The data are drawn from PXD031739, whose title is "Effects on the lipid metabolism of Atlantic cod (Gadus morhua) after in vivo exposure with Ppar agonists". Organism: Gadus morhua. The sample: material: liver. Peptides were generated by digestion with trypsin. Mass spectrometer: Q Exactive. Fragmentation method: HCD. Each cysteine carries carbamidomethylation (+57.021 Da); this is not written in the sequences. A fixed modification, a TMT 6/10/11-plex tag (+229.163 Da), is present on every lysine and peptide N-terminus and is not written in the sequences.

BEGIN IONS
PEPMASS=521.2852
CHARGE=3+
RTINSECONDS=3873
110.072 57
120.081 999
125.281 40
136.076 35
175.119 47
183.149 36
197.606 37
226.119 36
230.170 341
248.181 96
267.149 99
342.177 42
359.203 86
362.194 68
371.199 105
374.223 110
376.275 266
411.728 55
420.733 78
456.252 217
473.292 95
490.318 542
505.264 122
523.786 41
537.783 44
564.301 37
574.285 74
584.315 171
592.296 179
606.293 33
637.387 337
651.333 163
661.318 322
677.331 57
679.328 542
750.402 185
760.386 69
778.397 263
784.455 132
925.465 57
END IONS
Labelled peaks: 376.28 y1 +K, 490.32 y2 +N, 637.39 y3 +F, 784.46 y4 +F, 374.22 b2 +SG, 505.26 b3 +M, 592.30 b4 +S, 679.33 b5 +S, 778.40 b6 +V, 925.47 b7 +F, 473.29 y2-NH3, 574.29 b4-H2O, 661.32 b5-H2O, 760.39 b6-H2O, 564.30 a4, 651.33 a5, 750.40 a6, 120.08 Imm-F, 230.17 intact tag
Peptide: SGMSSVFFNK (high)
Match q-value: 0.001; Species: Gadus morhua